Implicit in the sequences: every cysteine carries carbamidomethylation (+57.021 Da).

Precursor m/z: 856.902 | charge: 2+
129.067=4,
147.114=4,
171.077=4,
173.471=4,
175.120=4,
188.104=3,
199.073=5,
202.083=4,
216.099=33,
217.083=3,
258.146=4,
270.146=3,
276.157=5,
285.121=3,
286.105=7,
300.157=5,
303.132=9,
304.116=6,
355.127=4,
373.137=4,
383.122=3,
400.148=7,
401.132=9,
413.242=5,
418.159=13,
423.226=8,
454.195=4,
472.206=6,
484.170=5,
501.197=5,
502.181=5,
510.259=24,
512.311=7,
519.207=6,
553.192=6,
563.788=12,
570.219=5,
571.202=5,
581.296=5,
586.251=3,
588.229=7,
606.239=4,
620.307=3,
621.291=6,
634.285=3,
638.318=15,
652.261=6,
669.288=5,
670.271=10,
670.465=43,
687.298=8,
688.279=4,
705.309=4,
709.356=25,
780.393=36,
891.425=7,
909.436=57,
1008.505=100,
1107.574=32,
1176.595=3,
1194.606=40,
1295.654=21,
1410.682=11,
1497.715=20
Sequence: TNSDTSVVEAAQSFEK (prob. 99%)
Modifications: none; Elemental formula: C71H113N19O30; Monoisotopic mass: 1711.7901 Da; Share of listed intensity explained: 78%; Bond coverage: 14 of 15; Protein: Probable periplasmic serine endoprotease DegP-like (degP, Q1Q2D9); Protein's organism: Kuenenia stuttgartiensis; Observed mass: 1711.789 Da
Matched peaks: 147.11 is y1; 188.10 is a2; 199.07 is b2-NH3; 202.08 is internal-NS; 216.10 is b2; 217.08 is internal-DT; 258.15 is y2-H2O; 276.16 is y2; 285.12 is b3-H2O; 286.11 is b3-NH3; 300.16 is internal-VEA; 303.13 is b3; 304.12 is internal-SDT; 400.15 is b4-H2O; 401.13 is b4-NH3; 418.16 is b4; 423.23 is y3; 501.20 is b5-H2O; 502.18 is b5-NH3; 510.26 is y4; 519.21 is b5; 588.23 is b6-H2O; 606.24 is b6; 620.31 is y5-H2O; 621.29 is y5-NH3; 638.32 is y5; 687.30 is b7-H2O; 688.28 is b7-NH3; 705.31 is b7; 709.36 is y6; 780.39 is y7; 891.43 is y8-H2O; 909.44 is y8; 1008.51 is y9; 1107.57 is y10; 1176.60 is y11-H2O; 1194.61 is y11; 1295.65 is y12; 1410.68 is y13; 1497.72 is y14

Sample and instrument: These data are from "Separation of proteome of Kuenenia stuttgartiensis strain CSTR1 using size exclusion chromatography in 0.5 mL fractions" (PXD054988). This sample is of Candidatus Kuenenia stuttgartensis origin. The protease here was trypsin. Peptides were fragmented with HCD and the spectra were recorded on Orbitrap Fusion.